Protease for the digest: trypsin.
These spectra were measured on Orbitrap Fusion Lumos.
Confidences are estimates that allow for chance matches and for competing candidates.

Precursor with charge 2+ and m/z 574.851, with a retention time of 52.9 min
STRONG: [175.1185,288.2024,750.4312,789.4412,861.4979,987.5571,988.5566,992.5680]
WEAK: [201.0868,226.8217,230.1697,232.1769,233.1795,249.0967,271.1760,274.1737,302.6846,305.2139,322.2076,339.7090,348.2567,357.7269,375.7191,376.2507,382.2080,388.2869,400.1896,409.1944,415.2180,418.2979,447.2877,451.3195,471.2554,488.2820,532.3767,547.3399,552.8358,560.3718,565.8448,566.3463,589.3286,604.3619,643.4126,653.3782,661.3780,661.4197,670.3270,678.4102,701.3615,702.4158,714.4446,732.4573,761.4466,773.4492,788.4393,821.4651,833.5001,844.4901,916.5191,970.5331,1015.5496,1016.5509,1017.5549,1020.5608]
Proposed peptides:
1. [+304.2071]-AAITAEIR	very likely, 95%
Elemental formula: C44[13C]7H90N12[15N]2O15; Explained intensity: 29%; Backbone bonds with an ion: 7 of 7; Residues whose order the peaks leave open: none
Marked peaks: 175.1185 (y1) | 271.1760 (y2-NH3) | 288.2024 (y2) | 305.2139 (intact tag) | 348.2567 (a1) | 376.2507 (b1) | 415.2180 (int(ITAE)) | 447.2877 (b2) | 471.2554 (y4-NH3) | 488.2820 (y4) | 532.3767 (a3) | 560.3718 (b3) | 565.8448 (precursor-H2O^2+) | 589.3286 (y5) | 643.4126 (b4-H2O) | 661.4197 (b4) | 702.4158 (y6) | 714.4446 (b5-H2O) | 732.4573 (b5) | 773.4492 (y7) | 833.5001 (a6) | 861.4979 (b6)